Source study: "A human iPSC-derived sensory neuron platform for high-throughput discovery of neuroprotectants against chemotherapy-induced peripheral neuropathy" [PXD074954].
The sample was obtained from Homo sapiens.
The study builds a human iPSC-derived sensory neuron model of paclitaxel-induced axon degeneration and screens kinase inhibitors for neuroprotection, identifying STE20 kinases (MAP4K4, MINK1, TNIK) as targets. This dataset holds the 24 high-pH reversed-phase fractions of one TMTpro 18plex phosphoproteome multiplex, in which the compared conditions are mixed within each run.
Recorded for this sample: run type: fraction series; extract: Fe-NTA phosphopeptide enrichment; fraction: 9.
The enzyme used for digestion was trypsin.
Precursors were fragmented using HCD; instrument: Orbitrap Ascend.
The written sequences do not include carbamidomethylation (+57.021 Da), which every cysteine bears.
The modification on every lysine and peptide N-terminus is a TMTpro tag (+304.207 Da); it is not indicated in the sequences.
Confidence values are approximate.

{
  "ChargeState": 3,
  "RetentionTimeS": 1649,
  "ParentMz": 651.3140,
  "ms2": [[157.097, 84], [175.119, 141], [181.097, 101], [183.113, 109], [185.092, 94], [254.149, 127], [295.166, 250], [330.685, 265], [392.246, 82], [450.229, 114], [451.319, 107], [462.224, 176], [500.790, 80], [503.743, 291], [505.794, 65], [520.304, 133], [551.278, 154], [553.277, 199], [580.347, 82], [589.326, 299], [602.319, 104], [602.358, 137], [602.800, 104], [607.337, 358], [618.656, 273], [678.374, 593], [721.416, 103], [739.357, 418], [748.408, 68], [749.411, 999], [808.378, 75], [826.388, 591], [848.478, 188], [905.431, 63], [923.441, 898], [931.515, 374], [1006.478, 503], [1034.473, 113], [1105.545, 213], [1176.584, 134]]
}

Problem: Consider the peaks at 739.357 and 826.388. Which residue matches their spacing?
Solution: The gap comes to 87.031. The residue that fits is serine (S), residue mass 87.032.

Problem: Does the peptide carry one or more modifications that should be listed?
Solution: Yes; phosphorylation on T7.

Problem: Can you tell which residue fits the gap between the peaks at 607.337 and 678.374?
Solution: Between the peaks lies a gap of 71.037, matching alanine (A), for which the residue mass is 71.037.

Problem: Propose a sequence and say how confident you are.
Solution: {"SQSAAVT(+79.97)PSSTTSSTR": "99%"}

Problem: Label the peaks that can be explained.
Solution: internal-PS-CO at 157.097 | y1 at 175.119 | internal-PS at 185.092 | b1 at 392.246 | y4 at 450.229 | y9++ at 462.224 | y10-H3PO4++ at 503.743 | b2 at 520.304 | y5 at 551.278 | y11-H3PO4++ at 553.277 | b3-H2O at 589.326 | b3 at 607.337 | p-H3PO4+++ at 618.656 | b4 at 678.374 | a5 at 721.416 | y7 at 739.357 | b5 at 749.411 | y8-H2O at 808.378 | y8 at 826.388 | b6 at 848.478 | y9-H2O at 905.431 | y9 at 923.441 | b7-H3PO4 at 931.515 | y10-H3PO4 at 1006.478 | y11-H3PO4 at 1105.545 | y12-H3PO4 at 1176.584

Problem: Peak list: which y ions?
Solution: y1, y4, y5, y7, y8 and y9.

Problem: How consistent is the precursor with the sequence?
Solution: Calc. m/z 651.3146, error -0.9 ppm.